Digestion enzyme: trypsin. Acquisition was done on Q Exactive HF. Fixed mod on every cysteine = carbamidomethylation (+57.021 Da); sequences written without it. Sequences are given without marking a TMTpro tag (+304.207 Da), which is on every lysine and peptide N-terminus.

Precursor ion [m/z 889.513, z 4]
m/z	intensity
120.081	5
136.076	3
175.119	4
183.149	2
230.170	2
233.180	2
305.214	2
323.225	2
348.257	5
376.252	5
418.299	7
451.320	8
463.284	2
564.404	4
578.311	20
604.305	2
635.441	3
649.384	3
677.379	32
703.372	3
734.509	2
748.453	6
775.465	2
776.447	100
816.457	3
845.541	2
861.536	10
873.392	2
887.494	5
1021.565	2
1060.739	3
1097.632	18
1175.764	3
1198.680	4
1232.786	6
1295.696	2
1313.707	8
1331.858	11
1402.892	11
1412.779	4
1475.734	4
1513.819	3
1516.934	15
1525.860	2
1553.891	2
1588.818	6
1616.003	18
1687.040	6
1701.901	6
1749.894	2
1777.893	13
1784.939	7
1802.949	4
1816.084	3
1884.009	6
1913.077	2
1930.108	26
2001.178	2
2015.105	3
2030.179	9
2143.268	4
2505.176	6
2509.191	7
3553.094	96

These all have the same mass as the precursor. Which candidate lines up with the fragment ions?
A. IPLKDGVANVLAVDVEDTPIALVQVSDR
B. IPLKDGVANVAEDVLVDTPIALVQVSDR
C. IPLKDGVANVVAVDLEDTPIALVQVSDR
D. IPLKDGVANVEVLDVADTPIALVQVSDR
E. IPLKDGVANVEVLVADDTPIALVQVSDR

B; IPLKDGVANVAEDVLVDTPIALVQVSDR. The b and y ion matches total 16 for A, 22 for B, 16 for C, 16 for D and 16 for E.

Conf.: confident
Marked peaks:
ion	m/z
y(1)	175.119
intact tag	305.214
b(1)	418.299
y(5)	604.305
y(6)	703.372
y(7)	816.457
y(8)	887.494
b(4)	1060.739
y(10)	1097.632
b(5)	1175.764
y(11)	1198.680
b(6)	1232.786
y(12)-H2O	1295.696
y(12)	1313.707
b(7)	1331.858
b(8)	1402.892
y(13)	1412.779
b(9)	1516.934
y(14)	1525.860
b(10)	1616.003
b(11)	1687.040
b(12)	1816.084
b(14)	2030.179
b(15)	2143.268